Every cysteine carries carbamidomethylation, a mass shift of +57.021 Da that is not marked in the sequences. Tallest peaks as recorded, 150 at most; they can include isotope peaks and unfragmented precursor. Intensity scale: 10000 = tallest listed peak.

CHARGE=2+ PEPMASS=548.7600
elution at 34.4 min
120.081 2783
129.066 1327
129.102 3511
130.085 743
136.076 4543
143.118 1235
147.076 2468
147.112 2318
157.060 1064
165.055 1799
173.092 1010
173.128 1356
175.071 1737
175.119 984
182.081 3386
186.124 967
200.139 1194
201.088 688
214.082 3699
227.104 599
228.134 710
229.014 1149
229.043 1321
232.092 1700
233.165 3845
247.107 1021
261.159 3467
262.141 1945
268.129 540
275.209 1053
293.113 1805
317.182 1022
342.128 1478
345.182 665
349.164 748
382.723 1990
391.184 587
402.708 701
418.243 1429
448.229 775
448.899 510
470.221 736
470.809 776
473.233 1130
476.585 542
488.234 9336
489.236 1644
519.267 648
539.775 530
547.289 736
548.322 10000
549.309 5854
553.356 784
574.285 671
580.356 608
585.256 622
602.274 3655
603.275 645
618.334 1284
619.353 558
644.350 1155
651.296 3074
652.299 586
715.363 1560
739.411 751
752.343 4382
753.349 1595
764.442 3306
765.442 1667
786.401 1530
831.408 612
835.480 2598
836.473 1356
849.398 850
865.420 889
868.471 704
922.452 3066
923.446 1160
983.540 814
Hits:
1. SSGLTYPEDK | 0.99
Formula: C47H73N11O19
Precursor error: -2.7 ppm
Matched intensity: 37%
Bonds covered: 8 of 9
Protein's organism: Homo sapiens
Stretches of unproven order: none
Identified fragments: [(129.102, "y(1)-H2O+"), (130.085, "y(1)-NH3+"), (136.076, "imm Y"), (147.076, "a(2)+"), (147.112, "y(1)+"), (157.060, "b(2)-H2O+"), (175.071, "b(2)+"), (214.082, "b(3)-H2O+"), (232.092, "b(3)+"), (262.141, "y(2)+"), (342.128, "internal-PED"), (391.184, "y(3)+"), (470.221, "y(4)-H2O+"), (488.234, "y(4)+"), (489.236, "y(4)+ 13C"), (651.296, "y(5)+"), (652.299, "y(5)+ 13C"), (752.343, "y(6)+"), (753.349, "y(6)+ 13C"), (865.420, "y(7)+"), (922.452, "y(8)+")]

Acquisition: Organism(s): Homo sapiens. Protein digestion was performed with trypsin. MS instrument: Orbitrap Eclipse | fragmentation: HCD.